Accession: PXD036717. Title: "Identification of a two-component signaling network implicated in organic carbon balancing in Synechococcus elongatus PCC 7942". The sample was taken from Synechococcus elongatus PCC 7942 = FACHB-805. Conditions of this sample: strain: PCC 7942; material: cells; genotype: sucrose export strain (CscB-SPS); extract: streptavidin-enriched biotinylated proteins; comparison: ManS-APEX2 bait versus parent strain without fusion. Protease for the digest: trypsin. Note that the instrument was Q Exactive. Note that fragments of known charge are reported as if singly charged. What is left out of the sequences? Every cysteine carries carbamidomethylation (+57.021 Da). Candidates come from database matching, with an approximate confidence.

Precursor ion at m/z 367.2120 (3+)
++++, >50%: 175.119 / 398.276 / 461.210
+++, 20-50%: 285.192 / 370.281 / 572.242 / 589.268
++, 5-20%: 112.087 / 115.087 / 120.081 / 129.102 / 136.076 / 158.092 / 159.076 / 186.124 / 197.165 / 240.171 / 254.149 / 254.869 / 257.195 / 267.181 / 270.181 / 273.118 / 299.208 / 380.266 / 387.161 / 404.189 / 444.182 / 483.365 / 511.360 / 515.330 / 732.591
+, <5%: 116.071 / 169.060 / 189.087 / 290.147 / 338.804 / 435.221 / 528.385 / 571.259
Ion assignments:
- Imm-R-NH3, 112.087
- y1-NH3+, 158.092
- y1+, 175.119
- b2+, 186.124
- a3+, 257.195
- b3-H2O+, 267.181
- int(GVL), 270.181
- y2-NH3+, 273.118
- b3+, 285.192
- y2+, 290.147
- a4+, 370.281
- b4-H2O+, 380.266
- y3-NH3+, 387.161
- b4+, 398.276
- y3+, 404.189
- y4-NH3+, 444.182
- y4+, 461.210
- a5+, 483.365
- b5+, 511.360
- y5-H2O+, 571.259
- y5-NH3+, 572.242
- y5+, 589.268
Proposed peptides: {"KGVLIQGNDR": 0.99}
Mods: none
Mass error: -0.3 ppm
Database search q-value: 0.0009
Protein: Elongation factor G (fusA, Q31PV4)
Species: Synechococcus elongatus
Observed mass: 1098.614 Da
Order not fixed by the main ion series: K1-G2